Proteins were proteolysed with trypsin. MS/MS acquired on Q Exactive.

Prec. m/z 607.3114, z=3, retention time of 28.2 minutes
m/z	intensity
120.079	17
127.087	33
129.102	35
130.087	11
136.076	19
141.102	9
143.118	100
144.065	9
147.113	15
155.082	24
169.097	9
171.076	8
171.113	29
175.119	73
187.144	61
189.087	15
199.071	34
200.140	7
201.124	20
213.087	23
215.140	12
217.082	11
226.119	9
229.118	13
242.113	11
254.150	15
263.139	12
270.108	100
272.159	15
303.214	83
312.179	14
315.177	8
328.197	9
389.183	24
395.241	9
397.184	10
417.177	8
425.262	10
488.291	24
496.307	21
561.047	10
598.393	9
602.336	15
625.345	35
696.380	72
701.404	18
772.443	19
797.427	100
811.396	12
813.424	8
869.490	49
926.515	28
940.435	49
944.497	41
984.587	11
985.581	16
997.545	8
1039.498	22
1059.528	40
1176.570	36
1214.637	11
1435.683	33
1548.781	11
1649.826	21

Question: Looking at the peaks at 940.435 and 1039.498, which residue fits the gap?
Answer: That is a gap of 99.063, so it matches valine (V) (residue mass 99.068).

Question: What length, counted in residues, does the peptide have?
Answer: Its length is 16 residues.

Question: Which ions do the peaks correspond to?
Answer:
ion	m/z
a2	143.118
y1	175.119
y7	940.435
y9	1176.570
y12	1435.683
b2	171.113
y8	1039.498
y14	1649.826
imm(Y)	136.076
b3-H2O	254.150
b3	272.159
y6	811.396
y13	1548.781
internal STAH	397.184

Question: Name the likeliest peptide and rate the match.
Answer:
#1 GITISTAHVEYETKN(+0.98)R, probability 0.95

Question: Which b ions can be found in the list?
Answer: b2 and b3.

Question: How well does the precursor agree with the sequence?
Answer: The m/z calculates to 607.3110, so the error is +0.6 ppm.

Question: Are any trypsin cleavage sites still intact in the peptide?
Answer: The number of missed sites is 1: after K14.